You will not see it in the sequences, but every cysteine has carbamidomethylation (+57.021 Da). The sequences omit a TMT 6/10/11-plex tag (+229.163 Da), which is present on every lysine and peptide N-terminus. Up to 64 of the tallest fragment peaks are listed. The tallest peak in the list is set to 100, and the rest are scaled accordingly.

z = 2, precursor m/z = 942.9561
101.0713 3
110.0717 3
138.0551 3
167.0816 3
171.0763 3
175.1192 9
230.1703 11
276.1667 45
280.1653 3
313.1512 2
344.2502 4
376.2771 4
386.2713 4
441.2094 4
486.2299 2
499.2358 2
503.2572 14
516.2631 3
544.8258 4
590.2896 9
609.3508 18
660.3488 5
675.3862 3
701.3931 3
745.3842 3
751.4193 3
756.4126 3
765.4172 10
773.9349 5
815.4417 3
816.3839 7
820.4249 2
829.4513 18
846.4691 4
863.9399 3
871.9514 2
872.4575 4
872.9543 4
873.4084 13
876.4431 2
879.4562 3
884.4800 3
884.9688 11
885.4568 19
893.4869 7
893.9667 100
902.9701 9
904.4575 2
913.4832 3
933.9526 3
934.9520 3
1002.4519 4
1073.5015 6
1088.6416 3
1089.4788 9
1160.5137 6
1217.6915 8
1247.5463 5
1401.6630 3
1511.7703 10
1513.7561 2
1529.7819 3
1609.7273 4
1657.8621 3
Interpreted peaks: y1 (175.1192), y2 (276.1667), y7 (745.3842), b1 (386.2713), y14-H3PO4 (1401.6630), b13-H3PO4 (1511.7703), p-H3PO4++ (893.9667), p-H2O++ (933.9526), tag ion (230.1703)
Assignment: RSES[Phospho]SGNLPSVADTR (prob. 30%); or RSESS[Phospho]GNLPSVADTR (prob. 30%); or RS[Phospho]ESSGNLPSVADTR (prob. 25%)
From protein: A-kinase anchor protein 1, mitochondrial (Akap1, O08715)
Residues: 100-114
Observed mass: 1883.898 Da

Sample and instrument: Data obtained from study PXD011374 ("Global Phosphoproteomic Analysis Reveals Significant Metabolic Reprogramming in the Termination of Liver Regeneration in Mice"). The sample comes from Mus musculus. Conditions of this sample: material: liver; extract: phosphopeptides (IMAC enrichment). The protein sample was treated with trypsin for digestion. Acquired on Q Exactive Plus with HCD.